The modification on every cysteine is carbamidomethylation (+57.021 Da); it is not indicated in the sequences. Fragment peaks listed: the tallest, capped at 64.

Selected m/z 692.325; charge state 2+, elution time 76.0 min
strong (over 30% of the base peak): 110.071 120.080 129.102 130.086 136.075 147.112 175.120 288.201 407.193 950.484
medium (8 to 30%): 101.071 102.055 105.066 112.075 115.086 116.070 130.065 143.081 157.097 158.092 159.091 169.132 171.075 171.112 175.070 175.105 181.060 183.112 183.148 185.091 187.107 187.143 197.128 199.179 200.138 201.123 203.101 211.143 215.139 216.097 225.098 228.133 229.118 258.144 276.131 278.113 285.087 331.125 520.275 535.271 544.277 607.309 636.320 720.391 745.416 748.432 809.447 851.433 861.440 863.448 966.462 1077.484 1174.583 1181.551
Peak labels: 147.112 is y1, 407.193 is y3, 520.275 is y4, 607.309 is y5, 720.391 is y6, 851.433 is y7, 966.462 is y8, 1181.551 is y10, 203.101 is b2, 129.102 is y1-H2O, 130.086 is y1-NH3, 258.144 is y2-H2O, 1077.484 is y9-NH3, 185.091 is b2-H2O, 175.105 is a2, 331.125 is int SQD, 101.071 is imm Q, 102.055 is imm E
Best match: TTSQDMLSIMEK
Probability: 99%
Competing matches: none
Intensity explained: 35%
Backbone bonds with an ion: 8 of 11
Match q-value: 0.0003
Observed mass: 1382.635 Da
Termini: one end was not made by the enzyme
Order taken from the database: S3-Q4, M10-E11

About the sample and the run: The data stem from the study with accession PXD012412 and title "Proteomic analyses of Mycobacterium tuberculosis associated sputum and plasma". Organisms in this study: Mycobacterium tuberculosis and Homo sapiens. Conditions of this sample: extract: FASP tryptic digest. The protease used was trypsin. Instrument: Q Exactive, HCD.